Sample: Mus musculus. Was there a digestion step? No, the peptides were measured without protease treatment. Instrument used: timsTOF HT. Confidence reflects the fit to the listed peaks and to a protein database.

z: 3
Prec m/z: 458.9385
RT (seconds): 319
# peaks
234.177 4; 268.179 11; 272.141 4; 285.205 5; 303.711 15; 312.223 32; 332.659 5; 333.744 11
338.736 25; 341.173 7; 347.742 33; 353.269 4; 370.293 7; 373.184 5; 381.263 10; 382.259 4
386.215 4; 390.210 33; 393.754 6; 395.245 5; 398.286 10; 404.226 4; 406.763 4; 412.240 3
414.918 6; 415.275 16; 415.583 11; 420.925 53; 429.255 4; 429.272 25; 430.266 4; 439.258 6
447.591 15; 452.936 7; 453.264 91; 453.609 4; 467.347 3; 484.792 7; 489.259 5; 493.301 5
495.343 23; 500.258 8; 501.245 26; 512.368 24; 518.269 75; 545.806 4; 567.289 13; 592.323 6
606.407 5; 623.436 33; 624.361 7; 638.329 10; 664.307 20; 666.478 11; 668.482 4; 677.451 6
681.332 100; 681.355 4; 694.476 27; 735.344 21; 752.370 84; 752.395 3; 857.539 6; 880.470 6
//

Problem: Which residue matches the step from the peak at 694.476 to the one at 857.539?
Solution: For a gap of 163.063, the match is tyrosine (Y), with residue mass 163.063.

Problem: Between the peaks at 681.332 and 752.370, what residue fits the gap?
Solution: Observed 71.038, residue mass 71.037, matched to alanine (A).

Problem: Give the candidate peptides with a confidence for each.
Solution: {"KRLPKAYQTRN": 0.99}

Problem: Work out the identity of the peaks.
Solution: 390.21 -> y3 | 518.27 -> y4 | 681.33 -> y5 | 341.17 -> y5 2+ | 752.37 -> y6 | 880.47 -> y7 | 489.26 -> y8 2+ | 545.81 -> y9 2+ | 285.21 -> b2 | 398.29 -> b3 | 495.34 -> b4 | 623.44 -> b5 | 312.22 -> b5 2+ | 694.48 -> b6 | 347.74 -> b6 2+ | 857.54 -> b7 | 429.27 -> b7 2+ | 493.30 -> b8 2+ | 373.18 -> y3-NH3 | 500.26 -> y4-H2O | 501.25 -> y4-NH3 | 664.31 -> y5-NH3 | 332.66 -> y5-NH3 2+ | 735.34 -> y6-NH3 | 268.18 -> b2-NH3 | 381.26 -> b3-NH3 | 606.41 -> b5-NH3 | 303.71 -> b5-NH3 2+ | 677.45 -> b6-NH3 | 338.74 -> b6-H2O 2+ | 484.79 -> b8-NH3 2+ | 370.29 -> a3 | 467.35 -> a4 | 666.48 -> a6 | 452.94 -> parent-H2O 3+ | 453.26 -> parent-NH3 3+ | 386.22 -> int(QTR)

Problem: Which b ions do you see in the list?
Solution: b2, b3, b4, b5, b6, b7 and b8.

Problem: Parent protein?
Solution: Bifunctional coenzyme A synthase (Coasy, Q9DBL7), residues 553 to 563.

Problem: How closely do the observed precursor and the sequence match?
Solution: That is an error of +3.3 ppm, since the calculated m/z is 458.9370.